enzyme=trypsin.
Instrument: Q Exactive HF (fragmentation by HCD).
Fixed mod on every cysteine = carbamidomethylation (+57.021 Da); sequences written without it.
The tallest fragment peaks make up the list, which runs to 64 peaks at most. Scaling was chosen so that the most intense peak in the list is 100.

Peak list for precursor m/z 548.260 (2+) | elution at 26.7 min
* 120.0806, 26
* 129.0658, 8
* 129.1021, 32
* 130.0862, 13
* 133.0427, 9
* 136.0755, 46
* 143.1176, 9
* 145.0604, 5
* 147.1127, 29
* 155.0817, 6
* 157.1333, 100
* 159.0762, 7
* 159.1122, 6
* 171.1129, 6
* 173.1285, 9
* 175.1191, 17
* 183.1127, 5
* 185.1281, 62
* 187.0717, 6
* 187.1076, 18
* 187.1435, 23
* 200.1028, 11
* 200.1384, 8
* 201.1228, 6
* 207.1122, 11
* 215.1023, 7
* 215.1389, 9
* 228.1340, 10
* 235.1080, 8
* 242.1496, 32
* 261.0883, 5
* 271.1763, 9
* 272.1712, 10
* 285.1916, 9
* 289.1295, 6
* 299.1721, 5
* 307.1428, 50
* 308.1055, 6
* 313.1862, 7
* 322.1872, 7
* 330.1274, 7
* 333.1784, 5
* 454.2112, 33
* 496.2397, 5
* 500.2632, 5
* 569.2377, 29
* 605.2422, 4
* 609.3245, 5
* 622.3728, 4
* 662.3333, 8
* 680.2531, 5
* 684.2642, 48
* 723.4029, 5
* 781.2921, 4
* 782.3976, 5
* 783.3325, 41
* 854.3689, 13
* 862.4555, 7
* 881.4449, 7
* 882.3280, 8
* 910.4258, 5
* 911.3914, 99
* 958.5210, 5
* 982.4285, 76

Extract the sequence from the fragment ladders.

Precursor: m/z 548.260; charge: 2+; neutral mass: 1094.505 Da.

Stepping through the y ions from the C-terminus, beginning from water plus a proton (19.018):
y1 147.1127: +128.0949 = K
y2 307.1428: +160.0301 = C(+57.02)
y3 454.2112: +147.0684 = F
y4 569.2377: +115.0265 = D
y5 684.2642: +115.0265 = D
y6 783.3325: +99.0683 = V
y7 854.3689: +71.0364 = A
y8 911.3914: +57.0225 = G
y9 982.4285: +71.0371 = A
Delta mass, final y ion to intact peptide (MH+): 113.08 = L/I

b series, N-terminal end first, starting from the mass of a proton (1.007):
b2 185.1281: +184.1208 = tentatively A + L/I, order unknown
b3 242.1496: +57.0215 = G
b4 313.1862: +71.0366 = A

Match = IAGAVDDFCK, mass (calc.) = 1094.507 Da. Telling L from I takes more than these masses.

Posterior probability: 0.99
Peak identities:
- 120.0806: immonium F
- 129.0658: int AG
- 129.1021: y1-H2O
- 130.0862: y1-NH3
- 133.0427: immonium C(cam)
- 143.1176: int AV-CO
- 147.1127: y1
- 157.1333: a2
- 171.1129: int AV
- 185.1281: b2
- 187.1076: int VD-CO
- 200.1028: int AGA
- 215.1023: int VD
- 228.1340: int GAV
- 242.1496: b3
- 285.1916: a4
- 299.1721: int AGAV
- 307.1428: y2
- 308.1055: int FC
- 313.1862: b4
- 330.1274: int VDD
- 454.2112: y3
- 569.2377: y4
- 684.2642: y5
- 783.3325: y6
- 854.3689: y7
- 911.3914: y8
- 982.4285: y9